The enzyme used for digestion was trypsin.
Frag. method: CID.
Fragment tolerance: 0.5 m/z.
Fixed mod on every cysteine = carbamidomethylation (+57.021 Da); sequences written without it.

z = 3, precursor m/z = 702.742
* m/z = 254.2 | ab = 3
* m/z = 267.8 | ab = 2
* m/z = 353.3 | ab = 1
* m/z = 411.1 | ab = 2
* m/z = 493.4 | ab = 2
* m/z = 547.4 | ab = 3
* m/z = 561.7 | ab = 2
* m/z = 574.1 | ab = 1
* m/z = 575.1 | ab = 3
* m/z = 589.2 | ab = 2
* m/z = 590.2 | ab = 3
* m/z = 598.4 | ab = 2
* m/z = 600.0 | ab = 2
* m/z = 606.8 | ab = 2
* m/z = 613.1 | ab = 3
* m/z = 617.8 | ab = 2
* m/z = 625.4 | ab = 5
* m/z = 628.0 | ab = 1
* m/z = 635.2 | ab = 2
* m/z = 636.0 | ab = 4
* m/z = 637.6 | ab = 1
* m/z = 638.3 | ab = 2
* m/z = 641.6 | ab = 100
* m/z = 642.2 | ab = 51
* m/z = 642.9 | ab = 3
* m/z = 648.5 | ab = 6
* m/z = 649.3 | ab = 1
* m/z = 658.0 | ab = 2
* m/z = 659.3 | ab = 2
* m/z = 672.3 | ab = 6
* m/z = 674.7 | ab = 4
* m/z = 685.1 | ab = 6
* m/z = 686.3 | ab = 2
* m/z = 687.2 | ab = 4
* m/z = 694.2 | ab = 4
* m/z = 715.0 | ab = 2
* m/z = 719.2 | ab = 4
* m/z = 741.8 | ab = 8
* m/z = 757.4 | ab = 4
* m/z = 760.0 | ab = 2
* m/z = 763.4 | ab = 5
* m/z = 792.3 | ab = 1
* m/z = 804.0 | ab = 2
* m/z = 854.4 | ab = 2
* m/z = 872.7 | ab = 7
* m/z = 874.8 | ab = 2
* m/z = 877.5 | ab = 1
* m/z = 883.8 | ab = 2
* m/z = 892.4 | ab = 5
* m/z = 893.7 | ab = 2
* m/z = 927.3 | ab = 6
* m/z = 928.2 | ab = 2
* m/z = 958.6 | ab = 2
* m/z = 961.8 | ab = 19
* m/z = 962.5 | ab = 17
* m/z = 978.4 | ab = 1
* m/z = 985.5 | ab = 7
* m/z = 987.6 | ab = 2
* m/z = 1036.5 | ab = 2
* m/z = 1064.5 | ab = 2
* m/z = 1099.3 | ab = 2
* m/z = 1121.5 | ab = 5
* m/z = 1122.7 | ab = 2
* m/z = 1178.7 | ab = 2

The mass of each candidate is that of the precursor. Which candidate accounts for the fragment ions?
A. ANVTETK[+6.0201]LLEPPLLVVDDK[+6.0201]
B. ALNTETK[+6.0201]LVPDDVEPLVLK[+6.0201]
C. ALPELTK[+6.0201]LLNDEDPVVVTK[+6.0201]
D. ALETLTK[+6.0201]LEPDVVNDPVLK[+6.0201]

ALPELTK[+6.0201]LLNDEDPVVVTK[+6.0201], labeled C.

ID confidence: 99%
Peaks accounted for: b4 411.1 | b9++ 493.4 | y11++ 617.8 | b6 625.4 | y17+++ 641.6 | y6 648.5 | y6 M+1 649.3 | b12++ 672.3 | y12++ 674.7 | y7 763.4 | b8 872.7 | y8 892.4 | y17++ 961.8 | b9 985.5 | y10 1121.5 | y10 M+1 1122.7